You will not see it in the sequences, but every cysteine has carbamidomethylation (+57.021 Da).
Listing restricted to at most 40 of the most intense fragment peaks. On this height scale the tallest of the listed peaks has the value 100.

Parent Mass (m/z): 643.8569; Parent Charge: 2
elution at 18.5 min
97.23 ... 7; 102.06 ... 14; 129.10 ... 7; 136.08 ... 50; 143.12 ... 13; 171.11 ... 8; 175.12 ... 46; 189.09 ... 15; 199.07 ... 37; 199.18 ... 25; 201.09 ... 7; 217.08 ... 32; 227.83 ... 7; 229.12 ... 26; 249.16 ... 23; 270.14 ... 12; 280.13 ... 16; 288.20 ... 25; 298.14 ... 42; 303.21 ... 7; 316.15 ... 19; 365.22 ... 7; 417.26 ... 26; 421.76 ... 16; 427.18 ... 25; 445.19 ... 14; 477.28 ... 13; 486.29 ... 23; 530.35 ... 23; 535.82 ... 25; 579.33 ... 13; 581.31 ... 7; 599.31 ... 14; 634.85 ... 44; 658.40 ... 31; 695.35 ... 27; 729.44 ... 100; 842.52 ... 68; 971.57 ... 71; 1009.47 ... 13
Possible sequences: {"ESVELAQINKR": 0.99}
Modifications: none | Theoretical neutral mass: 1285.6990 Da | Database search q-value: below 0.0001 | From protein: Outer membrane efflux protein domain protein (MXAN_6487, Q1CYB4) | Residues: 258-268 | Species: Myxococcus xanthus | Precursor neutral mass: 1285.699 Da
Annotated peaks:
97.23 ... 7 ?; 102.06 ... 14 a1; 129.10 ... 7 ?; 136.08 ... 50 ?; 143.12 ... 13 ?; 171.11 ... 8 ?; 175.12 ... 46 y1; 189.09 ... 15 a2; 199.07 ... 37 b2-H2O; 199.18 ... 25 ?; 201.09 ... 7 ?; 217.08 ... 32 b2; 227.83 ... 7 ?; 229.12 ... 26 VE internal; 249.16 ... 23 ?; 270.14 ... 12 ?; 280.13 ... 16 ?; 288.20 ... 25 ?; 298.14 ... 42 b3-H2O; 303.21 ... 7 y2; 316.15 ... 19 b3; 365.22 ... 7 y6++; 417.26 ... 26 y3; 421.76 ... 16 y7++; 427.18 ... 25 b4-H2O; 445.19 ... 14 b4; 477.28 ... 13 y8-H2O++; 486.29 ... 23 y8++; 530.35 ... 23 ?; 535.82 ... 25 y9++; 579.33 ... 13 y10++; 581.31 ... 7 ?; 599.31 ... 14 ?; 634.85 ... 44 parent-H2O++; 658.40 ... 31 y5; 695.35 ... 27 ?; 729.44 ... 100 y6; 842.52 ... 68 y7; 971.57 ... 71 y8; 1009.47 ... 13 ?

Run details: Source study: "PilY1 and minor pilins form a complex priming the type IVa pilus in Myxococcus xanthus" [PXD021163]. In terms of species, the sample is from Myxococcus xanthus DK 1622. Digestion protease: trypsin. Instrument | Q Exactive.